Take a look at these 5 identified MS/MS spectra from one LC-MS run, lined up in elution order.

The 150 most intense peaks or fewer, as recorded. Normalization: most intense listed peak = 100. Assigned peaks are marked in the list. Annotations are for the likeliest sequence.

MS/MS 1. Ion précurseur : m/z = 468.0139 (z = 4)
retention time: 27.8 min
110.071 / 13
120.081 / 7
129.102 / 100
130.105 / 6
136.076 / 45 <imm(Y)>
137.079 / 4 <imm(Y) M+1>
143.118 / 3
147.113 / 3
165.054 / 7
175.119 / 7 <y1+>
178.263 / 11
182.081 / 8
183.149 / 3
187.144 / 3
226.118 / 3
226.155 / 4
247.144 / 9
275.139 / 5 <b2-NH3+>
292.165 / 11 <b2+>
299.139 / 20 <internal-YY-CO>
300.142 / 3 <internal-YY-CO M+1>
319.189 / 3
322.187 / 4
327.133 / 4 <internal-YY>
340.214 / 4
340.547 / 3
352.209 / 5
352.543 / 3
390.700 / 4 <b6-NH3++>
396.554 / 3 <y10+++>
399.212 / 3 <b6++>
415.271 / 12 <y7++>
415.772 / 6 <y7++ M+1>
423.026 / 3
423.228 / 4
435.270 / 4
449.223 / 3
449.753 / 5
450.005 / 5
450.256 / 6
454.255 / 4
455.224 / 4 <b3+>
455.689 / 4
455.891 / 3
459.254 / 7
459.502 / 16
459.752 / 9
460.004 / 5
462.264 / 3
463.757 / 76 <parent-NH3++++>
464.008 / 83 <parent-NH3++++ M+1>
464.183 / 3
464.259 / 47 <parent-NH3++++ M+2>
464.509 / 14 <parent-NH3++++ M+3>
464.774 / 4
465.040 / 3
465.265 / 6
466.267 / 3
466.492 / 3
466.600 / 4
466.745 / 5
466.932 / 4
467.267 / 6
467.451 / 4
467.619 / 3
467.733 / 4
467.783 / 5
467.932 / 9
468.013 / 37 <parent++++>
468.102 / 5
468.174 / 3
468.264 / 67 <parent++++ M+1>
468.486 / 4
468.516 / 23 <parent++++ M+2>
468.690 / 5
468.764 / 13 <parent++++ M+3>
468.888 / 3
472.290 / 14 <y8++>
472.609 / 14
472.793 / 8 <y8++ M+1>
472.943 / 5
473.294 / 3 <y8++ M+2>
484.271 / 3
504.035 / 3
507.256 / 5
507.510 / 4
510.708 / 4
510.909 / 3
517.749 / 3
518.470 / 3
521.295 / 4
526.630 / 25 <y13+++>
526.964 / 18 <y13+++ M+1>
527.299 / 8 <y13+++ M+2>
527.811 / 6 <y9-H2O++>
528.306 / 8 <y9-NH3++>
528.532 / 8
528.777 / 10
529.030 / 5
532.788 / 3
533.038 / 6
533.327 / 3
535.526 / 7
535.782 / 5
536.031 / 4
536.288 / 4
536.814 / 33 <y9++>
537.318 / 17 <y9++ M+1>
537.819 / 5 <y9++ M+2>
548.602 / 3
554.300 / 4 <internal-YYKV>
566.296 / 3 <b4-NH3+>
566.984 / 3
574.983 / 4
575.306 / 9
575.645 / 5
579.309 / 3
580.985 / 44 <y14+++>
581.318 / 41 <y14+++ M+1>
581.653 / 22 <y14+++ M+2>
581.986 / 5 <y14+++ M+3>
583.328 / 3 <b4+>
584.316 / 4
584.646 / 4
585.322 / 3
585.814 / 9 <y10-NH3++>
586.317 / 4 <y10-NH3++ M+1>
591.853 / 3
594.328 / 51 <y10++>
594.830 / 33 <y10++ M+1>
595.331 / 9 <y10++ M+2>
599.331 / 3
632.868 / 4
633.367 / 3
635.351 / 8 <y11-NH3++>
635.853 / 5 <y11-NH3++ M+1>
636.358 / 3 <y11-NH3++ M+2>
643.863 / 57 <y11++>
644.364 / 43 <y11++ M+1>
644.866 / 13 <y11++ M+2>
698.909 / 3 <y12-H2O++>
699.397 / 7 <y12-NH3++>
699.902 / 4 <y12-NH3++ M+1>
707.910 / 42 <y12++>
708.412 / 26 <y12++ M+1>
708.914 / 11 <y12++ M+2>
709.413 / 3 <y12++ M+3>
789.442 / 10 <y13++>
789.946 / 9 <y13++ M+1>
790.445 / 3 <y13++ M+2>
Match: KYYKVDENGKISRLR (confidence 0.99)

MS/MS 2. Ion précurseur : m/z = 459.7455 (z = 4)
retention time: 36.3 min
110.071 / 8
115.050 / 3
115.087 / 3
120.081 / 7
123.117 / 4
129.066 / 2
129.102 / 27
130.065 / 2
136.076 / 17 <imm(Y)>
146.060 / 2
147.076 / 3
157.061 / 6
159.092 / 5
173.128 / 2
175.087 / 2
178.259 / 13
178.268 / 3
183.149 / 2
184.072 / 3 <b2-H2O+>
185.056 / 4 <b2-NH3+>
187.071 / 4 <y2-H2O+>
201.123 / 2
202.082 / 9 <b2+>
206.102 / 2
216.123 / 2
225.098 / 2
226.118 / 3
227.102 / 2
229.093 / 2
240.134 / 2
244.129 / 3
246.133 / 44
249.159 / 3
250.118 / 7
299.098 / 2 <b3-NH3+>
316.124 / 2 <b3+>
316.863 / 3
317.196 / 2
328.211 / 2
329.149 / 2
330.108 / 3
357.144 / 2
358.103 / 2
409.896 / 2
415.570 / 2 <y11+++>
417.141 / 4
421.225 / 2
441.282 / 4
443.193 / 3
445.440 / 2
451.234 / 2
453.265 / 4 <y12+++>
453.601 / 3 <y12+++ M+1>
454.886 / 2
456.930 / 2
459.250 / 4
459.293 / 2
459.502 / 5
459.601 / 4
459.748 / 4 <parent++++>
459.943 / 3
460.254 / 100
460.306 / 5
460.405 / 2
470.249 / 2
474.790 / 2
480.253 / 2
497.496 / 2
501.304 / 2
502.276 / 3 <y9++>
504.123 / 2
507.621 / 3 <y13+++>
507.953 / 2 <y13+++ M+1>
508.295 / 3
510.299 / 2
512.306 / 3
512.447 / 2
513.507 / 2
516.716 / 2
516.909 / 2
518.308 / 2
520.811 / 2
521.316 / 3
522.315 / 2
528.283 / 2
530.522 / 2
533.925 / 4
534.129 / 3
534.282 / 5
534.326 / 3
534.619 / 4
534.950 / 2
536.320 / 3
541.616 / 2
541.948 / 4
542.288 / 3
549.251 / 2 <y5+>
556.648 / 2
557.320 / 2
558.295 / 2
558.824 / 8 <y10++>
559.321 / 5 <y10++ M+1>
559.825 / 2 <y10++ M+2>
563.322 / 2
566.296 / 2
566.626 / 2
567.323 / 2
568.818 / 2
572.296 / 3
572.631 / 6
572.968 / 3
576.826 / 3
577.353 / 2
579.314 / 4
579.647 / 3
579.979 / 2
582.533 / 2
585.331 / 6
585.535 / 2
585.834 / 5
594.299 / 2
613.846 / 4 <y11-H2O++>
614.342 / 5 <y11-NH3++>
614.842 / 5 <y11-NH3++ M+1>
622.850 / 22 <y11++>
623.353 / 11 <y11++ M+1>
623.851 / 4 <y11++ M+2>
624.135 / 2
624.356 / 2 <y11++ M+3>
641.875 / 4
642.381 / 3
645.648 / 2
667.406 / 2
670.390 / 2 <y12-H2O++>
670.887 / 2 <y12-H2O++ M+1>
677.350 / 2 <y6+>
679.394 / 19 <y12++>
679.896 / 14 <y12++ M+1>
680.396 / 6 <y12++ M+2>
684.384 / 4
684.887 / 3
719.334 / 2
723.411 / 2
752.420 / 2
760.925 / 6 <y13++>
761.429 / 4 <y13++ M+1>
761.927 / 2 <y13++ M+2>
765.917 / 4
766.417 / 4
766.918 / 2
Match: SNNYLQIRGIKKTDEG (confidence 0.90)

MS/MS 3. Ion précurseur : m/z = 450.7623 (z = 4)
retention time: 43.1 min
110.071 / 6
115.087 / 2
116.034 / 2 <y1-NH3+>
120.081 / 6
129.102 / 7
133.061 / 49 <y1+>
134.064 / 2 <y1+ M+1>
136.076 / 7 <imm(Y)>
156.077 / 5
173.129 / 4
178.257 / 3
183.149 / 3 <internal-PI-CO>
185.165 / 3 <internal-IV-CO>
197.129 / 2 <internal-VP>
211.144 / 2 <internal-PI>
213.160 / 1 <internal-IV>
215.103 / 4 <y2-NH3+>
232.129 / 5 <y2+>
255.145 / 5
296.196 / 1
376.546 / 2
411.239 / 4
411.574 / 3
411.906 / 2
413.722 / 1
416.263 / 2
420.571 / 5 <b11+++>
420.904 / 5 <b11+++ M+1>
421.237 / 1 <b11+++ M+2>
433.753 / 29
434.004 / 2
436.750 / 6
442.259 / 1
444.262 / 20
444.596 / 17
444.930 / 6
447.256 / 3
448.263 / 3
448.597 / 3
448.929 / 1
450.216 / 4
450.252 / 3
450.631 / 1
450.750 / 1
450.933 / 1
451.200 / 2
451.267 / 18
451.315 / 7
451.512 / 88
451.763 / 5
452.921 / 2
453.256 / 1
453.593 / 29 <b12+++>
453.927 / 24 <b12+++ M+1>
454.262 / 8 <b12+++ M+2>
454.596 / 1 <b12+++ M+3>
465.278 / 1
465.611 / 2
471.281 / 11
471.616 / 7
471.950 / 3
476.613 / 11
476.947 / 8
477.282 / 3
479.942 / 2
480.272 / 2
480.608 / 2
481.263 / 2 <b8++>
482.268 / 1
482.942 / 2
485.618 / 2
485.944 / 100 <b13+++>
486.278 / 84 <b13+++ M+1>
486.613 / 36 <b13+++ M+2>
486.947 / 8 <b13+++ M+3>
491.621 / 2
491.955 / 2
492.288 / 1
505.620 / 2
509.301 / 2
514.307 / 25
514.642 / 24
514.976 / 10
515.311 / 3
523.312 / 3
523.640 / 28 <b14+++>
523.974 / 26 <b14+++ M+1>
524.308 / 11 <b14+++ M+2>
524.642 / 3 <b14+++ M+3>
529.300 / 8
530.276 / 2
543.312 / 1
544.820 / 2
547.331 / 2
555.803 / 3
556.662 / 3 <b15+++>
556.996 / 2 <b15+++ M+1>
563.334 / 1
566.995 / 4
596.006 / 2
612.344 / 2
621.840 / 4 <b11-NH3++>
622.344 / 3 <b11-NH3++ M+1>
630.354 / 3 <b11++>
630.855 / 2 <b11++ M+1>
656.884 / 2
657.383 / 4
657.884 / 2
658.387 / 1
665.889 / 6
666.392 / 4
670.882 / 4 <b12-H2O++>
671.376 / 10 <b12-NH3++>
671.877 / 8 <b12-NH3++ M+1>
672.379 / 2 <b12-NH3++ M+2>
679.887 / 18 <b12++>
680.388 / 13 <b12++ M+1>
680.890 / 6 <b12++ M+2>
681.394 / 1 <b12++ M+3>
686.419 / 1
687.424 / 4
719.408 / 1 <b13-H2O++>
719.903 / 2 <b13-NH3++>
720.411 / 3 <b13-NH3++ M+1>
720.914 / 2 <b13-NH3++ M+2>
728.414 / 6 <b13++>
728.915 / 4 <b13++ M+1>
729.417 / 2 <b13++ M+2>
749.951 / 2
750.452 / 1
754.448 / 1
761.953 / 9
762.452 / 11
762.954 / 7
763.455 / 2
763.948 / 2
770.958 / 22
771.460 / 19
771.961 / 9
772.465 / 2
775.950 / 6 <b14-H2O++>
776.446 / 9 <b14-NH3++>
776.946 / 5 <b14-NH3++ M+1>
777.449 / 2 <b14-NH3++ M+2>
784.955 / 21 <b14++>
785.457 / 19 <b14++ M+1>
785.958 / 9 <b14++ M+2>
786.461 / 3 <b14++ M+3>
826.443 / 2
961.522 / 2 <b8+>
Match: YSIVRRADRAAVPIVN (confidence 0.90)

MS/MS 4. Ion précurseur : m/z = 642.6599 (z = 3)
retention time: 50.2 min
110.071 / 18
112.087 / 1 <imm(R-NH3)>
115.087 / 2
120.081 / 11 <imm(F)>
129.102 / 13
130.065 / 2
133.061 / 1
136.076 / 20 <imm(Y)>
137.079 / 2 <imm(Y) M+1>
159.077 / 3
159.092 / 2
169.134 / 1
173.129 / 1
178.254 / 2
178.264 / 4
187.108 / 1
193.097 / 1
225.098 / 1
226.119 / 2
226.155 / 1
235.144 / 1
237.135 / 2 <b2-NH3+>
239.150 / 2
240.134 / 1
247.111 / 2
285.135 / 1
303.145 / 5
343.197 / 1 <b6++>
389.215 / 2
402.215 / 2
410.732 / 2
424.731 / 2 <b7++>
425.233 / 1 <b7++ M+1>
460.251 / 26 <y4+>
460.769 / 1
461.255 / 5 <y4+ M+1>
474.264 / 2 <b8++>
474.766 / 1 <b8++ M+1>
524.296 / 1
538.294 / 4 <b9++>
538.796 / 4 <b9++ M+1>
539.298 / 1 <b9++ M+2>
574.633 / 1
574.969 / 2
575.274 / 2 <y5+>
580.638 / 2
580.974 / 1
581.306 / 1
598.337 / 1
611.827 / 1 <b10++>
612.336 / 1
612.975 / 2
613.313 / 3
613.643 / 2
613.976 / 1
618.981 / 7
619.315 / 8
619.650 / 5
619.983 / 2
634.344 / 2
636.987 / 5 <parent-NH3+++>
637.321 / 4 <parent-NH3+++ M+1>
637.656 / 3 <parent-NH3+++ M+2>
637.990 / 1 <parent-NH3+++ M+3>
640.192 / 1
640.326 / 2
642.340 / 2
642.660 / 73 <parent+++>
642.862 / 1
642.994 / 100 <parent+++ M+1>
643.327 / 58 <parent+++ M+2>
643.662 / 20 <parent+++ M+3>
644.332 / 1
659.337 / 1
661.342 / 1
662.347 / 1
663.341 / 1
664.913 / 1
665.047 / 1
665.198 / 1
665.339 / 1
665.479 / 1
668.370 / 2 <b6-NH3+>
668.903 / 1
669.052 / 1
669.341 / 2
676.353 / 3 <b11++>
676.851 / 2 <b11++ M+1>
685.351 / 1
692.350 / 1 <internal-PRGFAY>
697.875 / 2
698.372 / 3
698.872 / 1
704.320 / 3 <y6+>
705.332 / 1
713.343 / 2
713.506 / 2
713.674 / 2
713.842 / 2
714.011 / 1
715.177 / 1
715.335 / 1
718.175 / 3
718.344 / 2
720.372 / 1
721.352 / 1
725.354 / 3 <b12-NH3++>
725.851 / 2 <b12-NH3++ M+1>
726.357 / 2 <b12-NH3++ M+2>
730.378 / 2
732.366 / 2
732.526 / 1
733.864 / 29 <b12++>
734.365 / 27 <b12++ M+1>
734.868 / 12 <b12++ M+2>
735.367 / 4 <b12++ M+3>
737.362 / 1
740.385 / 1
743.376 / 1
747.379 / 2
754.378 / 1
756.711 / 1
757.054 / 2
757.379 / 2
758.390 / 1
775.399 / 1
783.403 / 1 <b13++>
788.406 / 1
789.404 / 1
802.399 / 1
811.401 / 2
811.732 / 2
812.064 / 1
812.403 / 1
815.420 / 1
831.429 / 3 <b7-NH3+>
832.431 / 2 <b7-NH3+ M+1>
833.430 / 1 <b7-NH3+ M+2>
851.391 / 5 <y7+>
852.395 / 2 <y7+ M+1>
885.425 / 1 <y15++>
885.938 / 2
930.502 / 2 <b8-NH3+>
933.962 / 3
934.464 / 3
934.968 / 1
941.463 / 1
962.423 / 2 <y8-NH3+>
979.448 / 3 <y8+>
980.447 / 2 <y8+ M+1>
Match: RPRGFAYVQFEDVRDA (confidence 0.99)

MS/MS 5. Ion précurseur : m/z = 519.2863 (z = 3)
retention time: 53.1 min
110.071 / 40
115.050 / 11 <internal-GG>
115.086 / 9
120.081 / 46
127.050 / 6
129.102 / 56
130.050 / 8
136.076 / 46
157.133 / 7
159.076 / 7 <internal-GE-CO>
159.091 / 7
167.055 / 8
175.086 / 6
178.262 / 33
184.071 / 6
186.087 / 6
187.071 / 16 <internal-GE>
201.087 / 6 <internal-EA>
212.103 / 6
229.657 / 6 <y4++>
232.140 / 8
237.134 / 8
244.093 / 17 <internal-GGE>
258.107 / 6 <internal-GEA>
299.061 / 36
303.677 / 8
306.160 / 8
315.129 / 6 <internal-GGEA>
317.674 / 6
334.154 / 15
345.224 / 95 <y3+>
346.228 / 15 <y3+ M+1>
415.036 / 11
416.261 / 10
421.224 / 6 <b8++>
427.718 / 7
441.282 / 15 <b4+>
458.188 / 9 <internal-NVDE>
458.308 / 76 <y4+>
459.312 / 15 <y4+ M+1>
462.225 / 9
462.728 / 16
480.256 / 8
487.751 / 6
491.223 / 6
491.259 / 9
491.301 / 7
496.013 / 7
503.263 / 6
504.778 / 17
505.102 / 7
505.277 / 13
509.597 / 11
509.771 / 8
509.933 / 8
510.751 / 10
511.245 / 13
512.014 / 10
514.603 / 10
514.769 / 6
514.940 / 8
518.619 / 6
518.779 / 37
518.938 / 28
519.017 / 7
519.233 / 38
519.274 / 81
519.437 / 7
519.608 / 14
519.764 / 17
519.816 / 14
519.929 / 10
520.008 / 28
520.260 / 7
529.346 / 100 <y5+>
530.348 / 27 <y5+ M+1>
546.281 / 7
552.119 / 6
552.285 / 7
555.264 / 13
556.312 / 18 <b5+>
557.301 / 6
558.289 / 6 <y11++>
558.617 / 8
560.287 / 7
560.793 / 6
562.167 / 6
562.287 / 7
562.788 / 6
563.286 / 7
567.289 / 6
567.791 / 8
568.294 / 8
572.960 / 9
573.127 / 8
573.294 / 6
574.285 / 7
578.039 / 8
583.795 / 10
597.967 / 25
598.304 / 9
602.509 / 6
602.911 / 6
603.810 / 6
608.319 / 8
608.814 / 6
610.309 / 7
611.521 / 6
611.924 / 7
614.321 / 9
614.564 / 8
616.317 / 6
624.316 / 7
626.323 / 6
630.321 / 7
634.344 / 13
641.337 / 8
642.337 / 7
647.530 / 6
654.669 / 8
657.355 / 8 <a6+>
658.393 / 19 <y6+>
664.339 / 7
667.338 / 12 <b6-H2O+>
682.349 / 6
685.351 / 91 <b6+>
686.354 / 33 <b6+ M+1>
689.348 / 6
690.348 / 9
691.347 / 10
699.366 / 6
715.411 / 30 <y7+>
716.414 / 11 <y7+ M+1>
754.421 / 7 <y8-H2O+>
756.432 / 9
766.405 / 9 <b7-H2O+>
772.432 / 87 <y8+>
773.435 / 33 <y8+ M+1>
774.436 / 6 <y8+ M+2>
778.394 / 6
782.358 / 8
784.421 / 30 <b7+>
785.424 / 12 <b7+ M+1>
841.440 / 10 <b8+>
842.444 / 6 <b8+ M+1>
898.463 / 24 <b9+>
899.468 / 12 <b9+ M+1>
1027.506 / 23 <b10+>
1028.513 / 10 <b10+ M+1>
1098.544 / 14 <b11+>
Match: KVNVDEVGGEALGRL (confidence 0.99)

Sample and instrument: Source species: Homo sapiens. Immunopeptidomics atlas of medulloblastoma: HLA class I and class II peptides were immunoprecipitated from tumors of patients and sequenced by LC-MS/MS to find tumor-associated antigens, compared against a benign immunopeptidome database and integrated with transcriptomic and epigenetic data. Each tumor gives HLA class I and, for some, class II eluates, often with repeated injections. Sample conditions: material: brain tumor tissue; clinical group: medulloblastoma; extract: HLA class II immunoprecipitation (Tü39 and L243). Data were acquired on peptides that had not been treated with a protease. The instrument in this experiment was Orbitrap Fusion Lumos; ions were fragmented by HCD.